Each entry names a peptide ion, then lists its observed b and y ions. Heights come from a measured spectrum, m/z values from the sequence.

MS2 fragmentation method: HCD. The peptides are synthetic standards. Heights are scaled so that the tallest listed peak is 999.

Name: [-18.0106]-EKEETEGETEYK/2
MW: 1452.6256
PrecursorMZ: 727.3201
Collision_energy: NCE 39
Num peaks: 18
147.113 539 y1
240.134 949 b2
310.176 999 y2
369.177 549 b3
439.219 120 y3
498.219 140 b4
540.266 240 y4
599.267 40 b5
669.309 30 y5
726.330 210 y6
728.310 20 b6
785.331 10 b7
855.373 100 y7
914.374 20 b8
956.421 130 y8
1015.421 10 b9
1085.463 60 y9
1214.506 30 y10

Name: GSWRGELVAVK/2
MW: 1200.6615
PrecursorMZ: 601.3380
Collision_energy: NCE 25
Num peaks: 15
147.113 480 y1
246.181 310 y2
317.218 250 y3
416.287 60 y4
443.233 130 b8^2+
478.751 370 b9^2+
487.241 40 b4
528.285 60 b10^2+
529.371 40 y5
673.305 80 b6
715.435 50 y7
786.389 140 b7
885.458 350 b8
956.495 999 b9
1055.563 659 b10

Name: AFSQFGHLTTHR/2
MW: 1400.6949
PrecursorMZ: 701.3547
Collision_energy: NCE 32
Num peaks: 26
175.119 380 y1
219.113 420 b2
306.145 100 b3
312.178 160 y2
382.712 110 y6^2+
411.222 100 y7^2+
413.226 210 y3
434.203 80 b4
484.757 200 y8^2+
514.273 480 y4
548.786 70 y9^2+
581.272 40 b5
592.302 709 y10^2+
627.357 470 y5
638.293 30 b6
665.836 190 y11^2+
764.416 390 y6
775.352 130 b7
821.438 999 y7
888.436 90 b8
968.506 699 y8
989.484 40 b9
1090.532 10 b10
1096.565 150 y9
1183.597 330 y10
1227.591 20 b11

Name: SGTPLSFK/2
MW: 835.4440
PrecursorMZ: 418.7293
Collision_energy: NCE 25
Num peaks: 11
145.061 80 b2
147.113 50 y1
246.108 180 b3
294.181 60 y2
296.179 390 y5^2+
346.703 110 y6^2+
381.213 150 y3
494.297 110 y4
591.350 999 y5
692.398 90 y6
749.419 60 y7